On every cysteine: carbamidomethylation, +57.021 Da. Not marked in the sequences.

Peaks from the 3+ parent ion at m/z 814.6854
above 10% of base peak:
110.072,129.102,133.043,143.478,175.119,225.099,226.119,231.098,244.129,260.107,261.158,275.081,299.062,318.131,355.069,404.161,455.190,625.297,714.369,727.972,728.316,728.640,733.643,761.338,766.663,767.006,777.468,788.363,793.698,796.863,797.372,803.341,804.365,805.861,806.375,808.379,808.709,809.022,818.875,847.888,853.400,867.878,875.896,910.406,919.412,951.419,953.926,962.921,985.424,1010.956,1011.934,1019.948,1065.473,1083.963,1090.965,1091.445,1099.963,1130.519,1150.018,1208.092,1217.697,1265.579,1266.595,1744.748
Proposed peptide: GSVCNSSNSFHSLNYYGIHSPD [0.99]
PTMs: only the fixed ones; Formula: C104H148N30O37S; Error: +0.1 ppm; Share of listed intensity explained: 58%; Backbone bonds with an ion: 15 of 21; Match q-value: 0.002; Protein match: Condensin complex subunit dpy-26 (dpy-26, G5EGE9); Protein positions: 274-295; Precursor neutral mass: 2441.034 Da; Termini: one end was not made by the enzyme; Order not shown by the fragments: G1-S2, S9-H11, S12-L13, G17-I18, P21-D22
Fragment assignments:
  110.072 imm H
  133.043 imm C(cam)
  225.099 int(HS)
  226.119 b3-H2O
  231.098 y2
  244.129 b3
  260.107 int(VC)
  275.081 int(CN)
  318.131 y3
  404.161 b4
  455.190 y4
  625.297 y6
  733.643 y19^3
  766.663 y20^3
  788.363 y7
  809.022 parent-NH3^3
  818.875 y14^2
  875.896 y15^2
  910.406 y16-H2O^2
  919.412 y16^2
  951.419 y8
  953.926 y17-H2O^2
  962.921 y17^2
  985.424 b18-H2O^2
  1010.956 y18-H2O^2
  1019.948 y18^2
  1065.473 y9
  1090.965 y19-H2O^2
  1091.445 y19-NH3^2
  1099.963 y19^2
  1265.579 y11

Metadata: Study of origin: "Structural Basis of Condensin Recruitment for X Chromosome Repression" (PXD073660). The origin of the sample is Caenorhabditis elegans. Conditions of this sample: treatment: BS3 cross-linking; dose: 0.5 mM BS3; extract: in-gel trypsin digest of cross-linked bands. Proteolysis: trypsin. Mass spectrometer: Orbitrap Ascend.